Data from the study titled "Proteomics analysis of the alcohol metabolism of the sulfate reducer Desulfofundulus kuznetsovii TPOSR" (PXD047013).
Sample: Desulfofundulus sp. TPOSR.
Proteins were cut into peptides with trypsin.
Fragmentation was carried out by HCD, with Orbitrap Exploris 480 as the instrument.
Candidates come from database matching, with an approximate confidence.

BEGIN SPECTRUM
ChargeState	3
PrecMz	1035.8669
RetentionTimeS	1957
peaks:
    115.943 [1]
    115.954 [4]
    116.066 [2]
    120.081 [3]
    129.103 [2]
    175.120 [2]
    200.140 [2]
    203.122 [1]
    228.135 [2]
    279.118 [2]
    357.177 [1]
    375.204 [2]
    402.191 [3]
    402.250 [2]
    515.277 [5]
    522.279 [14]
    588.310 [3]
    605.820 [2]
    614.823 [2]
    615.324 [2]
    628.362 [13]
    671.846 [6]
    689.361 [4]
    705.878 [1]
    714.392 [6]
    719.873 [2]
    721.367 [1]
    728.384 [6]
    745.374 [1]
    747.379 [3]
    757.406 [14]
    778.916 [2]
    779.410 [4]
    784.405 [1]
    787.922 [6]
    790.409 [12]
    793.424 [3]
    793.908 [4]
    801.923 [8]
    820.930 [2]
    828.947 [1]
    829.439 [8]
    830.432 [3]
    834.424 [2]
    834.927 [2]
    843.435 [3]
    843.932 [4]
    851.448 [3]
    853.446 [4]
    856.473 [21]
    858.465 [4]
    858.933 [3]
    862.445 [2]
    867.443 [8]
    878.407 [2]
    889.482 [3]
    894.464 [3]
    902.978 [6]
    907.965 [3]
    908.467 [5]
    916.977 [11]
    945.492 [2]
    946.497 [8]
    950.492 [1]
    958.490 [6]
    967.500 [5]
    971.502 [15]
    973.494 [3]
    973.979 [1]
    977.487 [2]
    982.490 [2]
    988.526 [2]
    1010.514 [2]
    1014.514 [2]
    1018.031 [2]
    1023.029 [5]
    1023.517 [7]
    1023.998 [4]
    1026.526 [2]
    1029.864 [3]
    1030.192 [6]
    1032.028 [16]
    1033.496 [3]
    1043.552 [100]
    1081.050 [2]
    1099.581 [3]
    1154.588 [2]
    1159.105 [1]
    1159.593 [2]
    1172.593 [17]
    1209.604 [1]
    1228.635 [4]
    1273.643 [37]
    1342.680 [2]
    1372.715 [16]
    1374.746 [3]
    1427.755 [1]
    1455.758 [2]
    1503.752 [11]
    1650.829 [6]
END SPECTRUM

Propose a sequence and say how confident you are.
MNKILEVDRENLFMVTEPGVTTGEVQR
Confidence: 99%

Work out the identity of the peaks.
175.120 y1 | 402.250 y3 | 588.310 y5 | 689.361 y6 | 790.409 y7 | 889.482 y8 | 946.497 y9 | 1043.552 y10 | 522.279 y10(2+) | 1172.593 y11 | 1273.643 y12 | 1372.715 y13 | 1503.752 y14 | 1650.829 y15 | 1228.635 b10 | 614.823 b10(2+) | 1342.680 b11 | 671.846 b11(2+) | 1455.758 b12 | 728.384 b12(2+) | 801.923 b13(2+) | 867.443 b14(2+) | 916.977 b15(2+) | 967.500 b16(2+) | 1032.028 b17(2+) | 1026.526 y10-NH3 | 1154.588 y11-H2O | 605.820 b10-H2O(2+) | 719.873 b12-NH3(2+) | 858.933 b14-NH3(2+) | 907.965 b15-H2O(2+) | 908.467 b15-NH3(2+) | 958.490 b16-H2O(2+) | 1023.517 b17-NH3(2+) | 1029.864 precursor-H2O(3+) | 1030.192 precursor-NH3(3+) | 200.140 NL-CO internal | 228.135 NL internal | 279.118 FM internal | 357.177 ENL internal | 375.204 NLF internal | 120.081 F immonium | 615.324 b10(2+) 13C

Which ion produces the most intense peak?
The peak at m/z 1043.552 comes from y10, that is, the last 10 residues (PGVTTGEVQR), charge 1+.

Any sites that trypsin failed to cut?
2 left uncut: after K3 and R9.

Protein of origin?
FAD-binding protein (GFC01_11545, A0A6N7IS55, Desulfofundulus thermobenzoicus), residues 100 to 126.

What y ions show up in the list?
y1, y3, y5, y6, y7, y8, y9, y10, y11, y12, y13, y14 and y15.